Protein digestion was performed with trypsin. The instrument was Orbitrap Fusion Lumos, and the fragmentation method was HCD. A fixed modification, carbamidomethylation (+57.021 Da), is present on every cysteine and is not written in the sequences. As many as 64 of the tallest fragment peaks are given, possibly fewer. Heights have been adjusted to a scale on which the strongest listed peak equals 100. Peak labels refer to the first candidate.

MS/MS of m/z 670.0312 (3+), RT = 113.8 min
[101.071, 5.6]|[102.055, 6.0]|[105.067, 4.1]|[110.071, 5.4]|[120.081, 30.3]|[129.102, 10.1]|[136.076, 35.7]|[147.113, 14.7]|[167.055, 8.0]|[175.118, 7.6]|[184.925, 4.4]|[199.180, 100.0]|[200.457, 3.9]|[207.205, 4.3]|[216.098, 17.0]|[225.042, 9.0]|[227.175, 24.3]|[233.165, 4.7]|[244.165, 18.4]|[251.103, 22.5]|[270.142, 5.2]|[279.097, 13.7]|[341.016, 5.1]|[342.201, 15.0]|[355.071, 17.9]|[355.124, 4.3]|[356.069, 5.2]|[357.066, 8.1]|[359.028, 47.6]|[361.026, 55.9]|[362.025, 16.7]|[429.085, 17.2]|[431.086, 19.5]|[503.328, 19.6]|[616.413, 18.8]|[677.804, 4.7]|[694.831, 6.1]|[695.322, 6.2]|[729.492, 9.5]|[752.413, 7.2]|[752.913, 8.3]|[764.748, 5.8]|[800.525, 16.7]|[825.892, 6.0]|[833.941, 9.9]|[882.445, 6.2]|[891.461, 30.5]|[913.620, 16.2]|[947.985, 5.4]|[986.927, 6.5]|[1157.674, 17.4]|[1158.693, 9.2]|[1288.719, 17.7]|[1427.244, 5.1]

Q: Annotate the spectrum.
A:
mz,ion
147.113,y_1
503.328,y_4
616.413,y_5
729.492,y_6
800.525,y_7
913.620,y_8
1157.674,y_10
1288.719,y_11
752.413,y_13²⁺
833.941,y_14²⁺
891.461,y_15²⁺
947.985,y_16²⁺
227.175,b_2
342.201,b_3
129.102,y_1-H2O
882.445,y_15-H2O²⁺
199.180,a_2
216.098,int SQ
251.103,int YS
279.097,int DY
101.071,Imm-Q
102.055,Imm-E
136.076,Imm-Y
752.913,y_13²⁺ 13C

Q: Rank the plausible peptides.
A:
1. IIDYSQMDELALLSLRK, 99%

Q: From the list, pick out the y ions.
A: y1, y4, y5, y6, y7, y8, y10, y11, y13, y14, y15 and y16.